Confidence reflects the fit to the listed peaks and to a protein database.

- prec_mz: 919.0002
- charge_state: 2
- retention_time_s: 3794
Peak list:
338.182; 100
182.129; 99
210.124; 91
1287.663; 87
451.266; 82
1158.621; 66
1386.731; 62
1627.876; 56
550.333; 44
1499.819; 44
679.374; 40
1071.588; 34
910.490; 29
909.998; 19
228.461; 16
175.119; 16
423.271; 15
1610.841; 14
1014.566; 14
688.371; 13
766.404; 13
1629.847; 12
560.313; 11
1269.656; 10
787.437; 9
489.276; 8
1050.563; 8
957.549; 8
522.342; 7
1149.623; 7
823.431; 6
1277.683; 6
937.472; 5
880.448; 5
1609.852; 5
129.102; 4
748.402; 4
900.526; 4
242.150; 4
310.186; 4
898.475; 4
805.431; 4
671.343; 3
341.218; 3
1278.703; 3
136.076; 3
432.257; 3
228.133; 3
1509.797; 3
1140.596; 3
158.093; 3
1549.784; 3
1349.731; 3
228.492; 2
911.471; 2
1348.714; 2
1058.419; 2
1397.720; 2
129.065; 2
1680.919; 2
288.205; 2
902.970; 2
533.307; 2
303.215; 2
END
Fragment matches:
136.076  immonium Y
158.093  y1-NH3
175.119  y1
338.182  y2
550.333  b5-H2O
671.343  y5-NH3
688.371  y5
787.437  y6
823.431  b15-NH3++
909.998  precursor-H2O++
910.490  precursor-NH3++
1050.563  b10
1149.623  b11
1269.656  y11
1499.819  b14
1610.841  y14
Candidate: LIPMLNPDGVVRGHYR
How sure: very likely
Chemical formula: C82H133N25O21S; Calculated monoisotopic mass: 1835.9829 Da; Explained intensity: 29%; Cleavages seen: 6 of 15; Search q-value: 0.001; Source protein: Cytosolic carboxypeptidase-like protein 5 (AGBL5, Q8NDL9); Residues: 288-303; Species: Homo sapiens; Order not shown by the fragments: P3-L5, N6-V10, R12-H14

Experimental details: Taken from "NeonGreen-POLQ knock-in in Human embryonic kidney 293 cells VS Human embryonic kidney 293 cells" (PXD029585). Species of origin: Homo sapiens. Peptides were generated by digestion with trypsin. Setup: Orbitrap Exploris 480, HCD.